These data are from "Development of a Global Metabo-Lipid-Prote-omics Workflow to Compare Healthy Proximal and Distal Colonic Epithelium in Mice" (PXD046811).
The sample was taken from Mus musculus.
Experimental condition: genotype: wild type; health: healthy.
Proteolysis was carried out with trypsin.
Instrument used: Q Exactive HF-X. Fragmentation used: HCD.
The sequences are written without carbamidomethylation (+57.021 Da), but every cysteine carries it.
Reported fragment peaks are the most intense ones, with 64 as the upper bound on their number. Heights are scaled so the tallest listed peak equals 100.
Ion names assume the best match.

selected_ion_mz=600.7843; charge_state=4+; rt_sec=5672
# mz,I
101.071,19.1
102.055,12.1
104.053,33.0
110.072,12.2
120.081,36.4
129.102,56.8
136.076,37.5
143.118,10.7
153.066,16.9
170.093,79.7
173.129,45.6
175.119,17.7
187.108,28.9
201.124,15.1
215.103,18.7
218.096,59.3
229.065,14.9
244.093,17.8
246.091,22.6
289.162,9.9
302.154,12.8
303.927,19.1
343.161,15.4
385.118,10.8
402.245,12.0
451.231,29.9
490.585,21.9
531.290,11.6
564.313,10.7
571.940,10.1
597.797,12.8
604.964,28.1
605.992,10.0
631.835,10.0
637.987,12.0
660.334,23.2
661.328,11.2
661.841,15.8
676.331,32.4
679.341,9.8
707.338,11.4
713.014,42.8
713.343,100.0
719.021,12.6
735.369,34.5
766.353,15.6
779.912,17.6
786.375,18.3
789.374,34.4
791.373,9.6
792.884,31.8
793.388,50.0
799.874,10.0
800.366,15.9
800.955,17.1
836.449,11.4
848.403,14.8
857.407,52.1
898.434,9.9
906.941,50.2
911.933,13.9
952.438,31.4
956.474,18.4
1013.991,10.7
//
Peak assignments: 175.12 -> y1 +R, 289.16 -> y2 +N, 402.25 -> y3 +I, 531.29 -> y4 +E, 660.33 -> y5 +E, 789.37 -> y6 +E, 952.44 -> y7 +Y, 597.80 -> y9(2+) +NK, 661.84 -> y10(2+) +K, 735.37 -> y11(2+) +F, 490.59 -> y11(3+), 792.88 -> y12(2+) +D, 857.41 -> y13(2+) +E, 571.94 -> y13(3+), 906.94 -> y14(2+) +V, 604.96 -> y14(3+), 956.47 -> y15(2+) +V, 637.99 -> y15(3+), 1013.99 -> y16(2+) +D, 676.33 -> y16(3+), 719.02 -> y17(3+) +Q, 246.09 -> b2 +NM, 848.40 -> y13-18(2+), 898.43 -> y14-17(2+), 229.07 -> b2-17, 218.10 -> a2, 187.11 -> DV-28 internal, 215.10 -> DV internal, 244.09 -> QD internal, 343.16 -> QDV internal, 101.07 -> immonium Q, 102.06 -> immonium E, 104.05 -> immonium M, 120.08 -> immonium F, 136.08 -> immonium Y, 793.39 -> y12(2+) iso1
Potential peptides:
  NMQDVVEDFKNKYEEEINR 99%
Modifications: none
Chemical formula: C102H158N28O37S
Monoisotopic mass: 2399.1063 Da
Mass error: +0.7 ppm
Explained intensity: 58%
Bonds covered: 16 of 18
Species: Mus musculus
Measured neutral mass: 2399.108 Da
Residues whose order the peaks leave open: N1-M2, N11-K12